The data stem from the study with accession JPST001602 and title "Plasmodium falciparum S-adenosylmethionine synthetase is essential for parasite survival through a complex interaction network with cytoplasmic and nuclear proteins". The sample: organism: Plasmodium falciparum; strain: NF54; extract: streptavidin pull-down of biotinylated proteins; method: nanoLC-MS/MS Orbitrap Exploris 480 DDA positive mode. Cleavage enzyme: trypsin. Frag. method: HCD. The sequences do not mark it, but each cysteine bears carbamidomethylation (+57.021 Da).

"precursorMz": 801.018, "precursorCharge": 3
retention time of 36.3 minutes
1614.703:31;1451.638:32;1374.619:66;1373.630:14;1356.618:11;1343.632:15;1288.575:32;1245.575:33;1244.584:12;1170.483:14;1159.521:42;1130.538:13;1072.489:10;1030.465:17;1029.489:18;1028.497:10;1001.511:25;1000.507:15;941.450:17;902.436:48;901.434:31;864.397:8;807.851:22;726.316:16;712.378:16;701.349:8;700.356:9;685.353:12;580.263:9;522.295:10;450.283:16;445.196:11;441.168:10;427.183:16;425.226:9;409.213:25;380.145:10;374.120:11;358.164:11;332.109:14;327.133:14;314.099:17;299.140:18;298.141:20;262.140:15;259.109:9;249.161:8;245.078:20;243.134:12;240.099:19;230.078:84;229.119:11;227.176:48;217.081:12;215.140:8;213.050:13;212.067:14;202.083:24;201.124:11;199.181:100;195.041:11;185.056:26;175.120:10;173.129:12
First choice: DNLDESIYYESMNDFDKFR
Confidence: 0.99
Could also be: nothing close
Formula: C105H149N25O38S
Explained intensity: 37%
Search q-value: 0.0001
Assignments: 230.078 (b2) | 1159.521 (y9) | 1288.575 (y10) | 1451.638 (y11) | 1614.703 (y12) | 202.083 (a2) | 807.851 (y12 2+) | 941.450 (y7) | 314.099 (internal-DES-H2O) | 726.316 (y11 2+) | 450.283 (y3) | 712.378 (y5) | 332.109 (internal-DES) | 212.067 (b2-H2O) | 213.050 (b2-NH3) | 445.196 (internal-LDES) | 358.164 (internal-LDE) | 175.120 (y1) | 380.145 (internal-YES) | 441.168 (b4-NH3) | 1072.489 (y8) | 580.263 (y9 2+) | 864.397 (y13 2+)
Looks chimeric with: LLEDEVSEYIFDK, 2+, precursor 800.40. Ions: 227.176 (b2) | 262.140 (y2) | 522.295 (y4) | 685.353 (y5) | 901.434 (y7) | 1000.507 (y8)